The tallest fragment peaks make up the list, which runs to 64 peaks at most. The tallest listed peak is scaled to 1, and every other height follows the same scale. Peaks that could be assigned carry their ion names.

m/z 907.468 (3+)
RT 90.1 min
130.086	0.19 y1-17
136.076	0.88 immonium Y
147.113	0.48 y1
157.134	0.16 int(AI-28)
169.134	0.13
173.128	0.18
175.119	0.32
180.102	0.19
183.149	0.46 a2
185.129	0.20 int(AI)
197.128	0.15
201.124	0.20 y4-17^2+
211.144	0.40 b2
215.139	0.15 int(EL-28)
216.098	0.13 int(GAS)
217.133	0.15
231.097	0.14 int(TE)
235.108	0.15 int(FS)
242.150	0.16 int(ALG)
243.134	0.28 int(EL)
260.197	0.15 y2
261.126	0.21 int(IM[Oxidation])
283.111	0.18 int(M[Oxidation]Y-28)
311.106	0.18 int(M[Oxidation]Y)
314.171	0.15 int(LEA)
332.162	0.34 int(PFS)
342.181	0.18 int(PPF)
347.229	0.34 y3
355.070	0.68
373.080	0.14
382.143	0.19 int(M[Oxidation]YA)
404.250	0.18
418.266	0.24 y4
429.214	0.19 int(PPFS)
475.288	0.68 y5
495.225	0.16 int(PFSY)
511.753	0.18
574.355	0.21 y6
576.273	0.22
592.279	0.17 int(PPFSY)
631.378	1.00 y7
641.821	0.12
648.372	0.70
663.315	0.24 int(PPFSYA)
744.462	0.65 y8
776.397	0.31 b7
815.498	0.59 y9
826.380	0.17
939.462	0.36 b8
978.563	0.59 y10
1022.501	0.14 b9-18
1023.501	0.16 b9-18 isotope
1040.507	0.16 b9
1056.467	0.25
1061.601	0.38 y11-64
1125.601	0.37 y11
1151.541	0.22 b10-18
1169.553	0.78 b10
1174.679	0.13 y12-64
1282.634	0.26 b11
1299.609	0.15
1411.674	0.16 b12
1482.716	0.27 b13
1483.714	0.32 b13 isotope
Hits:
  LPPFSYAYTELEAIM[Oxidation]YALGVGASIK (confidence 0.99)
Mods: oxidation on M15 | Bonds covered: 19 of 24 | Precursor neutral mass: 2719.382 Da | Residues whose order the peaks leave open: L1-P2, P3-A7

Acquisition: Organism of origin: Homo sapiens. Recorded for this sample: clinical group: histologically normal; time: fetal; material: ovary; extract: SDS-PAGE gel protein fractionation; method: gel fractionation, LTQ Orbitrap Velos; fraction: 09. Enzyme used for proteolysis: trypsin. Spectra were acquired by HCD fragmentation.